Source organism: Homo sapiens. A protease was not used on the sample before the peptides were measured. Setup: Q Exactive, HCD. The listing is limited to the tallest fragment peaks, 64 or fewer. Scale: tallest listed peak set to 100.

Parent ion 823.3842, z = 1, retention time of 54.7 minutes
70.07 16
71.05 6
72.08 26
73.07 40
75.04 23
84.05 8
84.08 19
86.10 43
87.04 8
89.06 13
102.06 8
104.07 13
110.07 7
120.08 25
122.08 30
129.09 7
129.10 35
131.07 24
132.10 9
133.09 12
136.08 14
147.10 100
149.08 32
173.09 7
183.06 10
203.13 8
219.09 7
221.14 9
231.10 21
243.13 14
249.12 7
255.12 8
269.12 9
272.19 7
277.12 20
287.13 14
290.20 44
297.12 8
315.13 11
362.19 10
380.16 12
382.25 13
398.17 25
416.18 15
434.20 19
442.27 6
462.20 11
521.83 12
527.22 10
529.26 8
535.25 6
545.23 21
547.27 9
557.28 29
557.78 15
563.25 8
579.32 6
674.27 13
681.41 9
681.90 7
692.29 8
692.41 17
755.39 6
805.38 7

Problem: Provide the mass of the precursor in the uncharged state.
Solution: The expression (m/z − 1.00728) × 1 evaluates to 822.377 Da.

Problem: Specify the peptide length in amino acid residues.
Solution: Its length is 8 residues.

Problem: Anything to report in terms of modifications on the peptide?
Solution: Modifications to report: none.

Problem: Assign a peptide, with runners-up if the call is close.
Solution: FEGGATEL
Posterior probability: 99%

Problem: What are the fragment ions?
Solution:
mz,ion
132.10,y1+
362.19,y3+
547.27,y6+
277.12,b2+
462.20,b5+
563.25,b6+
692.29,b7+
243.13,y2-H2O+
529.26,y6-H2O+
545.23,b6-H2O+
674.27,b7-H2O+
249.12,a2+
434.20,a5+
535.25,a6+
805.38,parent-H2O+
84.05,immonium E-H2O
86.10,immonium L/I
102.06,immonium E
120.08,immonium F

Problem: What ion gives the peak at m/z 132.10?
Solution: The peak at m/z 132.10 belongs to y1+, i.e. the last residue (L), charge 1+.

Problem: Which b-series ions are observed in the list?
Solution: b2, b5, b6 and b7.

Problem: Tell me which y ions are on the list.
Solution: y1, y3 and y6.

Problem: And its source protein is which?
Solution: LIM domain-binding protein 1 (LDB1, Q86U70), residues 132 to 139.